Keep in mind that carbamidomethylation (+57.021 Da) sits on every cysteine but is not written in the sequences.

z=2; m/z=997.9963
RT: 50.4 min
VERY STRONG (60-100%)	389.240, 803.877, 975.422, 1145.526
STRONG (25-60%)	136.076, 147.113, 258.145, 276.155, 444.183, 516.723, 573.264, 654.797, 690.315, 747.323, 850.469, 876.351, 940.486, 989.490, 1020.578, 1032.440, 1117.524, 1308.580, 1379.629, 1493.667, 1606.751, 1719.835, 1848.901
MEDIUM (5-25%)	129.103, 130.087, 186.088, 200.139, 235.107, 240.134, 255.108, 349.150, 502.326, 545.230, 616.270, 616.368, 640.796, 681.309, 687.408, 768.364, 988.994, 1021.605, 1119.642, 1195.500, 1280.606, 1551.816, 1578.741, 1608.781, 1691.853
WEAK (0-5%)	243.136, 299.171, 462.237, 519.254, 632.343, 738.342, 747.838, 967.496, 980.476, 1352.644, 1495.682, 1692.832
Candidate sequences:
- DRGDTAMEVGIYANILEK (prob. 99%)
PTMs: none
Molecular formula: C85H139N23O30S
Theoretical neutral mass: 1993.9779 Da
Error: +0.1 ppm
Explained intensity: 89%
Bond coverage: 14 of 17
Source protein: Allergin-1 (MILR1, Q7Z6M3)
Location: 265-282
Neutral mass: 1993.978 Da
Residues the ladder does not order: R2-D4, M7-E8
Peak assignments:
mz,ion
129.103,y1-18
130.087,y1-17
136.076,imm Y
147.113,y1
186.088,internal-AN
235.107,internal-YA
243.136,internal-LE
255.108,b2-17
258.145,y2-18
276.155,y2
299.171,internal-ANI
349.150,internal-YAN
389.240,y3
444.183,b4
462.237,internal-IYAN
502.326,y4
516.723,b10^2
545.230,b5
573.264,b11^2
616.270,b6
616.368,y5
654.797,b12^2
681.309,b13-18^2
687.408,y6
690.315,b13^2
738.342,b14-18^2
803.877,b15^2
850.469,y7
876.351,b8
940.486,y17^2
975.422,b9
988.994,p-18^2
989.490,p-17^2
1020.578,y9
1032.440,b10
1117.524,a11
1119.642,y10
1145.526,b11
1308.580,b12
1379.629,b13
1493.667,b14
1551.816,y14
1606.751,b15
1691.853,a16
1719.835,b16
1848.901,b17

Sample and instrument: The sample material stems from Homo sapiens. Digestion: trypsin. Method used for fragmentation: HCD.